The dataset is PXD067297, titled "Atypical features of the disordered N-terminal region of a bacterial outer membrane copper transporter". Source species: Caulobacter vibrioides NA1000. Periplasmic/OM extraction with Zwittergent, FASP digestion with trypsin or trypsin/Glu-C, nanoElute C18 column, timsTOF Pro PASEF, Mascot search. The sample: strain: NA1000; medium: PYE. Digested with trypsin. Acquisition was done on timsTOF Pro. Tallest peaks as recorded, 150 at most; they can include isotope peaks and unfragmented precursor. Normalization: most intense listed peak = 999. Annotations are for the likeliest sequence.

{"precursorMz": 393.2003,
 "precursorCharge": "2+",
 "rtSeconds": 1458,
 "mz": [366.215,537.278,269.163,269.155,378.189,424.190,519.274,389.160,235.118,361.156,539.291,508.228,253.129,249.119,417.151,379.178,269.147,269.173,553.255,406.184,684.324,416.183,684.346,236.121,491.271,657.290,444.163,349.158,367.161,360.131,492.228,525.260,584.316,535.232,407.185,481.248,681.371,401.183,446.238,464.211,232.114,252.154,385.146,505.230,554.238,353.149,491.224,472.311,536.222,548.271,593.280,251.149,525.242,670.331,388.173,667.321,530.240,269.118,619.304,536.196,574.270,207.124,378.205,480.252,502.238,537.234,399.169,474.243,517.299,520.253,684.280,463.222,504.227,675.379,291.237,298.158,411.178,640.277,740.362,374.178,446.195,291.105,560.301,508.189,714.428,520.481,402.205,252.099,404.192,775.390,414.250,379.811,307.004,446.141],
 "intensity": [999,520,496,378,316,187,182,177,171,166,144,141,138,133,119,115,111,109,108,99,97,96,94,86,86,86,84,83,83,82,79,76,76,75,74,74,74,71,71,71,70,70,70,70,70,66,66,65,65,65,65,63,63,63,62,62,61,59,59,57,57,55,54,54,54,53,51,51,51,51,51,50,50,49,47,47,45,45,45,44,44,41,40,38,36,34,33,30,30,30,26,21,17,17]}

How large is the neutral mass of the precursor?
That works out to 784.386 Da: (m/z − 1.00728) × 2.

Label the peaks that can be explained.
- y(4)-NH3^2+, 232.114
- b(2), 249.119
- y(2)-H2O, 251.149
- y(5)^2+, 269.147
- y(2), 269.163
- y(3), 366.215
- int(GNPH), 406.184
- y(4)-NH3, 463.222
- y(4), 480.252
- y(5)-NH3, 520.253
- y(5), 537.278
- y(6)-NH3, 667.321
- y(6), 684.346

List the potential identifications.
TFGNPHI - confident, 98%

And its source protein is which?
DUF3126 domain-containing protein (CCNA_02732, A0A0H3C9V5), residues 16 to 22.

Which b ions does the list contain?
b2.